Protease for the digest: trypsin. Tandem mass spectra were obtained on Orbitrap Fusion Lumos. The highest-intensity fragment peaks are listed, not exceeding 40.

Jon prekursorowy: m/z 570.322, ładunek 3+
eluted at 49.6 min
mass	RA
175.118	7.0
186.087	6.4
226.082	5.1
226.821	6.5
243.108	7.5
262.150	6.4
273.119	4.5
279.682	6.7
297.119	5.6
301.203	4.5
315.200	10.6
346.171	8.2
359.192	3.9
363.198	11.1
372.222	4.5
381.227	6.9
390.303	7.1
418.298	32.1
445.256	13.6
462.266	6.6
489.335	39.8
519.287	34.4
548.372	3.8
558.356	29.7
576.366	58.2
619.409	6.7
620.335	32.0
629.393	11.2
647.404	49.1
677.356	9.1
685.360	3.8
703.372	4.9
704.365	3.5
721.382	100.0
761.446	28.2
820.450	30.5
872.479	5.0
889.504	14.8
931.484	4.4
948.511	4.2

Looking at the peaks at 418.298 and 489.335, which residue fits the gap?
The step is 71.037; alanine (A) has residue mass 71.037 and matches it.

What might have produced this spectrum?
(+304.21)-IASANQVTTGVTSR 99%

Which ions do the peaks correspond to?
175.118 y1; 186.087 internal AN; 243.108 internal NQ; 262.150 y2; 273.119 internal SAN; 346.171 y3-NH3; 359.192 internal VTTG; 363.198 y3; 390.303 a1; 418.298 b1; 462.266 y4; 489.335 b2; 519.287 y5; 548.372 a3; 558.356 b3-H2O; 576.366 b3; 619.409 a4; 620.335 y6; 629.393 b4-H2O; 647.404 b4; 703.372 y7-H2O; 721.382 y7; 761.446 b5; 820.450 y8; 872.479 b6-NH3; 889.504 b6; 931.484 y9-NH3; 948.511 y9

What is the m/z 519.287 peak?
m/z 519.287 is labelled y5, which refers to the last 5 residues (GVTSR), charge 1+.